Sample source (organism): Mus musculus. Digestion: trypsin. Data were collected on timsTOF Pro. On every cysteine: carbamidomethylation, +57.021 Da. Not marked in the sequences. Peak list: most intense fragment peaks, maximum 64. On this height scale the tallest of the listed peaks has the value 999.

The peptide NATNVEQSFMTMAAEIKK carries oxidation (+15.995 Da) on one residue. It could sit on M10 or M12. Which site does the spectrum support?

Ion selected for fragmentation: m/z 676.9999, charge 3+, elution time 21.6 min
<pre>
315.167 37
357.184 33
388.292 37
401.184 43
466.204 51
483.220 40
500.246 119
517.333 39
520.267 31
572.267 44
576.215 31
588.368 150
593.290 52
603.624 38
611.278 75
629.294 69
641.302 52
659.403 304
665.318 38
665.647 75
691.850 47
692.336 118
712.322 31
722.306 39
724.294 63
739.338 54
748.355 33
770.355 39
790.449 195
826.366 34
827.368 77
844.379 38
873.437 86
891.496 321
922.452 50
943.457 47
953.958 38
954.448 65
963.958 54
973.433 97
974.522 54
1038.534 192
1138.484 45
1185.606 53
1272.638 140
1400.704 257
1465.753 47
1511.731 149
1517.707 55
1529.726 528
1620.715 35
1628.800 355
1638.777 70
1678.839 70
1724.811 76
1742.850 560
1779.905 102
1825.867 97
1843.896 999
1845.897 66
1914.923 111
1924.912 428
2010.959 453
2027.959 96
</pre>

Assigned site M10: NATNVEQSFM(+15.99)TMAAEIKK. A fit to y7 at 790.449, y8 at 891.496 and b10 at 1138.484 is obtained with M10 and not with M12.

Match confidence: almost certain
Assignments: 315.167 -> int TNV; 388.292 -> y3; 401.184 -> b4; 483.220 -> b5-NH3; 500.246 -> b5; 517.333 -> y4; 588.368 -> y5; 611.278 -> b6-H2O; 629.294 -> b6; 659.403 -> y6; 691.850 -> y12-H2O²⁺; 692.336 -> y12-NH3²⁺; 739.338 -> b7-H2O; 790.449 -> y7; 826.366 -> b8-H2O; 844.379 -> b8; 891.496 -> y8; 922.452 -> y16²⁺; 973.433 -> b9-H2O; 1038.534 -> y9; 1138.484 -> b10; 1185.606 -> y10; 1272.638 -> y11; 1400.704 -> y12; 1511.731 -> y13-H2O; 1529.726 -> y13; 1628.800 -> y14; 1678.839 -> y15-CH4SO; 1724.811 -> y15-H2O; 1742.850 -> y15; 1779.905 -> y16-CH4SO; 1825.867 -> y16-H2O; 1843.896 -> y16; 1914.923 -> y17